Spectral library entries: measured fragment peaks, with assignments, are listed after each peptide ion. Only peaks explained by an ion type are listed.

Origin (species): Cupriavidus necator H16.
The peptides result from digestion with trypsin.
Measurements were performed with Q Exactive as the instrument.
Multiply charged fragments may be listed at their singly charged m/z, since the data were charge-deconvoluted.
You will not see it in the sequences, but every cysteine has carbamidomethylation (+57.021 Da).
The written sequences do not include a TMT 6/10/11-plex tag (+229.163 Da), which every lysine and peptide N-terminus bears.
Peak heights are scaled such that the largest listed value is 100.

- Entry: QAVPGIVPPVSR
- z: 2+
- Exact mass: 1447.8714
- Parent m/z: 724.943
101.072 → 9 (Q immonium)
112.088 → 12 (R-17 immonium)
155.083 → 7 (int PG)
158.094 → 11 (y1-17)
169.135 → 7 (int VP-28)
175.120 → 60 (y1)
197.129 → 7 (int VP)
230.172 → 93 (whole tag)
268.167 → 11 (int AVP)
294.183 → 11 (int VPP)
330.235 → 18 (a1)
358.231 → 48 (b1)
401.274 → 13 (a2)
429.268 → 80 (b2)
500.342 → 20 (a3)
528.337 → 83 (b3)
538.300 → 32 (y5-17)
555.327 → 42 (y5)
654.393 → 7 (y6)
682.411 → 11 (b5)
767.497 → 6 (a6)
795.495 → 20 (b6)
894.564 → 18 (b7)
921.554 → 100 (y9)
1020.621 → 16 (y10)
1091.661 → 24 (y11)
$$$$
Reliability: secure, 99%

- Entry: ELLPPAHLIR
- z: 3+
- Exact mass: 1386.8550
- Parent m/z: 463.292
102.056 → 2 (E immonium)
110.072 → 43 (H immonium)
112.088 → 3 (R-17 immonium)
141.103 → 2 (int PA-28)
158.093 → 5 (y1-17)
169.098 → 2 (int PA)
175.120 → 31 (y1)
195.114 → 3 (int PP)
199.182 → 3 (int LL-28)
209.105 → 7 (int AH)
223.157 → 6 (int HL-28)
227.177 → 2 (int LL)
230.172 → 22 (whole tag)
251.152 → 9 (int HL)
266.152 → 3 (int PPA)
271.178 → 3 (y2-17)
288.205 → 8 (y2)
306.158 → 10 (int PAH)
322.189 → 6 (int AHL)
331.220 → 10 (a1)
359.215 → 58 (b1)
364.237 → 3 (int HLI)
384.263 → 2 (y3-17)
401.289 → 17 (y3)
419.242 → 8 (int PAHL)
435.273 → 3 (int AHLI)
444.304 → 17 (a2)
472.299 → 100 (b2)
521.322 → 4 (y4-17)
532.327 → 4 (int PAHLI)
538.349 → 39 (y4)
557.388 → 14 (a3)
585.383 → 84 (b3)
609.386 → 22 (y5)
689.412 → 4 (y6-17)
706.438 → 72 (y6)
803.492 → 28 (y7)
850.524 → 2 (b6)
$$$$
Reliability: secure, 99%

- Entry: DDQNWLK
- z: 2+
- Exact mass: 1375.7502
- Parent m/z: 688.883
101.072 → 3 (Q immonium)
159.093 → 3 (W immonium)
230.172 → 33 (whole tag)
345.199 → 6 (b1)
376.278 → 23 (y1)
460.226 → 15 (b2)
489.362 → 8 (y2)
560.292 → 1 (a3)
588.284 → 4 (b3)
674.335 → 2 (a4)
675.441 → 4 (y3)
702.327 → 8 (b4)
789.487 → 3 (y4)
860.413 → 5 (a5)
888.406 → 8 (b5)
900.517 → 2 (y5-17)
917.543 → 5 (y5)
973.493 → 1 (a6)
1001.491 → 5 (b6)
1032.567 → 3 (y6)
1376.761 → 100 (precursor)
$$$$
Reliability: secure, 99%